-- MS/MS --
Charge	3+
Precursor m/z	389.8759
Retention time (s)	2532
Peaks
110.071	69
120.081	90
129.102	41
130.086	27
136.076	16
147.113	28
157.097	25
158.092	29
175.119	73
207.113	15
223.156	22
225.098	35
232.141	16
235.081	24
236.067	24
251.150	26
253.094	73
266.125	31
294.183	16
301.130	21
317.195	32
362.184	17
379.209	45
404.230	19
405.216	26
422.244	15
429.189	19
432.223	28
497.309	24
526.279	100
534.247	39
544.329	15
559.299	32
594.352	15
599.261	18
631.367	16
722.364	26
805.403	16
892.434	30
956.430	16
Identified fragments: 175.12 y1, 317.20 y3, 432.22 y4, 251.15 b2, 158.09 y1-NH3, 223.16 a2, 110.07 imm(H)
Sequence: HILTEAADAAR
Match probability: 0.90
Modified residues: none; Matched intensity: 22%; Bond coverage: 4 of 10; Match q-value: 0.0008; Protein: Flavin-dependent thymidylate synthase (thyX, P9WG57); Protein positions: 130-140; Protein's organism: Mycobacterium tuberculosis; Observed mass: 1166.606 Da; Order not fixed by the main ion series: H1-I2, L3-A7

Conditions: Sample organism: Mycobacterium tuberculosis H37Rv. Enzyme: trypsin. The mass spectrometer used for acquisition was Orbitrap Eclipse.